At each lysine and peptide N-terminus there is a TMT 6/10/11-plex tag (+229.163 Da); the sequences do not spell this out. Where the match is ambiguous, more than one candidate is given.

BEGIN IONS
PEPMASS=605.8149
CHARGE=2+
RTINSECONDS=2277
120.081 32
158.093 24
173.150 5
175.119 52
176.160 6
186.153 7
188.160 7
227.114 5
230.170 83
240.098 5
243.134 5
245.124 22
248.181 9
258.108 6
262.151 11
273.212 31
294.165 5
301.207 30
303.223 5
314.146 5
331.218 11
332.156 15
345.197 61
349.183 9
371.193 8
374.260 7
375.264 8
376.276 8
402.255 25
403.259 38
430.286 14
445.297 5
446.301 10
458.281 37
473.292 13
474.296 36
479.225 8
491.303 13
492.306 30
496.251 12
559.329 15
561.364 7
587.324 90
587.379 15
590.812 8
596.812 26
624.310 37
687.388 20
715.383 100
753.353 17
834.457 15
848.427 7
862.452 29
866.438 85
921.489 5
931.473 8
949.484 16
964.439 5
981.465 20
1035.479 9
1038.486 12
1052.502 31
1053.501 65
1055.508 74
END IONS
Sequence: DLEQFSSR [0.99]
Molecular formula: C49[13C]4H84N13[15N]O18 | Monoisotopic mass: 1209.6193 Da | Neutral mass: 1209.615 Da
Peaks accounted for:
120.081	immonium F
158.093	y1-NH3
175.119	y1
230.170	intact tag
240.098	int(EQ-H2O)
243.134	int(LE)
245.124	y2-NH3
258.108	int(EQ)
262.151	y2
332.156	y3-NH3
345.197	b1
349.183	y3
371.193	int(LEQ)
430.286	a2
458.281	b2
479.225	y4-NH3
496.251	y4
559.329	a3
587.324	b3
596.812	p-H2O++
624.310	y5
687.388	a4
715.383	b4
753.353	y6
834.457	a5
848.427	y7-H2O
862.452	b5
866.438	y7
921.489	a6
931.473	b6-H2O
949.484	b6

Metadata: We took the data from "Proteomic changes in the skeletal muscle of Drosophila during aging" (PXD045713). The biological material was derived from Drosophila melanogaster. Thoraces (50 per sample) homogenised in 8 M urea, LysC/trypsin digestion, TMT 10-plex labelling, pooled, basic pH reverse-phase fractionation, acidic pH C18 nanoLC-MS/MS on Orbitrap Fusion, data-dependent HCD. Recorded for this sample: run type: fraction series; strain: w1118; material: thorax (skeletal muscle), male; mixed conditions: age 1 week and 8 weeks; fraction: 11. Proteins were cut into peptides with trypsin. The measurements used Orbitrap Fusion as the mass spectrometer and HCD for fragmentation.